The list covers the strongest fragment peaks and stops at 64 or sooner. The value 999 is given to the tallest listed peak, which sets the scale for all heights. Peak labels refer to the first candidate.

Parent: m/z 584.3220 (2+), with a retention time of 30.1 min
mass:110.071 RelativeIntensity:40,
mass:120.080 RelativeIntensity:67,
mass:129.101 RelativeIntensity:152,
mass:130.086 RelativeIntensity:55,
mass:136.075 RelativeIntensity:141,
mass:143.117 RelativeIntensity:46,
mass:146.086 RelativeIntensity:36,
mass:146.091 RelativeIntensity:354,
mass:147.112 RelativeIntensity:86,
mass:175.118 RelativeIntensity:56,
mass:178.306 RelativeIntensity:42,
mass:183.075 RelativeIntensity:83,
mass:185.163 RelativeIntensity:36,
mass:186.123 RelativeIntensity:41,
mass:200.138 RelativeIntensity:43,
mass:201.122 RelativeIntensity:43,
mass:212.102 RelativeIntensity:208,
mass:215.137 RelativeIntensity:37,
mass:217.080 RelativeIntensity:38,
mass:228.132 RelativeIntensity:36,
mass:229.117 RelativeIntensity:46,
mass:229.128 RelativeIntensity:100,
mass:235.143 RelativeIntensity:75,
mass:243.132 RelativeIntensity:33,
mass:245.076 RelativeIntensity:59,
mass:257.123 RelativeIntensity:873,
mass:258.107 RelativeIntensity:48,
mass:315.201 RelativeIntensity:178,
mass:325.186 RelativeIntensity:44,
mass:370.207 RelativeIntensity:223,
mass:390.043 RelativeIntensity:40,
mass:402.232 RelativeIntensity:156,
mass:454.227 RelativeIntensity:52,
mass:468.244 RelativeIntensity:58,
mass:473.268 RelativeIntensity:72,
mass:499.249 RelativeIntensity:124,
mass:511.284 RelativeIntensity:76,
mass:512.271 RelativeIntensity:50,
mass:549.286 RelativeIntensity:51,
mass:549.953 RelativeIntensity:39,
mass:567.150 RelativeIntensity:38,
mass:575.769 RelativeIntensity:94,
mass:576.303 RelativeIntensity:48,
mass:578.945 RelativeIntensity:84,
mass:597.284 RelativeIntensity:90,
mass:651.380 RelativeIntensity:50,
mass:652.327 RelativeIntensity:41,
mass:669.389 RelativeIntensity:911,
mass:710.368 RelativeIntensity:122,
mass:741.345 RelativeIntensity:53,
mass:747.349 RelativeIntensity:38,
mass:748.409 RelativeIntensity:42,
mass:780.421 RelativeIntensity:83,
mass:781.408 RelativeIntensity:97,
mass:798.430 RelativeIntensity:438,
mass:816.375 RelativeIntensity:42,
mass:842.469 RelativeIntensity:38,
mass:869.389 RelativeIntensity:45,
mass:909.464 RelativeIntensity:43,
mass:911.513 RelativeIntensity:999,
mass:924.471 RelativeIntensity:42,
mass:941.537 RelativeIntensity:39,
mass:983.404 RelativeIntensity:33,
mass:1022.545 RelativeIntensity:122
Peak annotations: 147.11 = y1 +K, 315.20 = y3 +PA, 402.23 = y4 +S, 473.27 = y5 +A, 669.39 = y7 +PV, 798.43 = y8 +E, 911.51 = y9 +L, 257.12 = b2 +[+57.0215]-AQ, 370.21 = b3 +L, 499.25 = b4 +E, 129.10 = y1-18, 130.09 = y1-17, 200.14 = y2-18, 201.12 = y2-17, 228.13 = y5-18^2, 651.38 = y7-18, 780.42 = y8-18, 781.41 = y8-17, 1022.55 = y10-17, 511.28 = y10-18^2, 229.13 = a2, 215.14 = int(LE-28), 243.13 = int(LE), 468.24 = int(QLEP)
Top candidate: [+57.0215]-AQLEPVASPAK (prob. 0.75)

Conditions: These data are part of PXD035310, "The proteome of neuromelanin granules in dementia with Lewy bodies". The origin of the sample is Homo sapiens. Enzyme: trypsin. Mass spectrometer Orbitrap Fusion Lumos, fragmentation HCD.